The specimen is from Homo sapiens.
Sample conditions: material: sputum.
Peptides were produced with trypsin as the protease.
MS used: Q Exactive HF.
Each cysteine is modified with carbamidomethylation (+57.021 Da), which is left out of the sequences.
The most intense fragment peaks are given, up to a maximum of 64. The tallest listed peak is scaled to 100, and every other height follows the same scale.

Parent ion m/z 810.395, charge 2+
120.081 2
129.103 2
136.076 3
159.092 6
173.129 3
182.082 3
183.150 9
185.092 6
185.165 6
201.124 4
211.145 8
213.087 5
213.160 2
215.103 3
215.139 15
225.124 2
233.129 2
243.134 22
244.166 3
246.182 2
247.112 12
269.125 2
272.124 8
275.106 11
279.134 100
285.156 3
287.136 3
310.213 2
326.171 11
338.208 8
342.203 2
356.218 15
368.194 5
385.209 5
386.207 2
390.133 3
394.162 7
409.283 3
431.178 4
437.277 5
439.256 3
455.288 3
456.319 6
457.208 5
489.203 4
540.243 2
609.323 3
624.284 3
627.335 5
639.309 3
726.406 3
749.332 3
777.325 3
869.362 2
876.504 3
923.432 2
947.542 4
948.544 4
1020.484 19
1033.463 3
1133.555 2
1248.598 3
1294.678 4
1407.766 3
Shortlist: {"EILVGDVGQTVDDPY": "near certain, 99%"}
PTMs: none | Chemical formula: C71H110N16O27 | Matched intensity: 60% | Bond coverage: 8 of 14 | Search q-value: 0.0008 | Source protein: Cofilin-1 (CFL1, P23528) | Protein positions: 54-68 | Organism: Homo sapiens
Ions assigned: imm(Y) 136.076 | int(TV-CO) 173.129 | y1 182.082 | int(DP-CO) 185.092 | int(LV-CO) 185.165 | int(TV) 201.124 | int(DP) 213.087 | int(LV) 213.160 | int(DV) 215.103 | a2 215.139 | b2-H2O 225.124 | b2 243.134 | int(GQT-H2O) 269.125 | int(VGD) 272.124 | y2 279.134 | int(VGQ) 285.156 | int(GQT) 287.136 | b3-H2O 338.208 | b3 356.218 | int(LVGD) 385.209 | int(VGQT) 386.207 | y3 394.162 | int(TVDD) 431.178 | b4-H2O 437.277 | b4 455.288 | b6-H2O 609.323 | b6 627.335 | b7 726.406